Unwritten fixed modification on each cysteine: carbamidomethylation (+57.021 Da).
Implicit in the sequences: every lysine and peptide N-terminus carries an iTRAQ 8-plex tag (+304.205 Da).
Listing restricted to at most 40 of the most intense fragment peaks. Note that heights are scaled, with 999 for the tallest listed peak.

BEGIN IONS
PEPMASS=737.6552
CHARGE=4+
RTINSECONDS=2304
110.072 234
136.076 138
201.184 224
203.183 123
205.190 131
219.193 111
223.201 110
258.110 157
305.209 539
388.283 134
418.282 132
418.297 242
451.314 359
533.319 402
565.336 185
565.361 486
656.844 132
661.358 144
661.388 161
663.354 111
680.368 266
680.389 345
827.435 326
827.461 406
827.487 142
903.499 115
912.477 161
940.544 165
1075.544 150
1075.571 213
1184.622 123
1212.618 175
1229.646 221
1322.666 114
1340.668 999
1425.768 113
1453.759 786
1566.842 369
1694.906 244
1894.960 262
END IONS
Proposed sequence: IDQLEGDHQLIQEALIFDNK (99%)
Modifications: only the fixed ones; Elemental formula: C117[13C]14H211N33[15N]2O41; Calculated monoisotopic mass: 2946.5912 Da; Cleavages seen: 18 of 19; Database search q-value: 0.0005; Protein match: Actinin alpha 1 (ACTN1, A0ABI8ADT8)
Annotated peaks: 110.072 imm(H) | 258.110 int. QE | 418.297 b1 | 451.314 y1 | 533.319 b2 | 565.361 y2 | 661.388 b3 | 663.354 y14^3 | 680.389 y3 | 827.461 y4 | 903.499 b5 | 912.477 b13^2 | 940.544 y5 | 1075.544 b7 | 1184.622 a8 | 1212.618 b8 | 1322.666 b9-H2O | 1340.668 b9 | 1425.768 a10 | 1453.759 b10 | 1566.842 b11 | 1694.906 b12 | 1894.960 b14

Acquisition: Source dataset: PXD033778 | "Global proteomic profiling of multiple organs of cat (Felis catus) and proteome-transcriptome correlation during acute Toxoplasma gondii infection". The sample derives from Felis catus. The sample: time: 7 days post-infection. Enzymatic digestion was performed using trypsin. Recorded on TripleTOF 5600.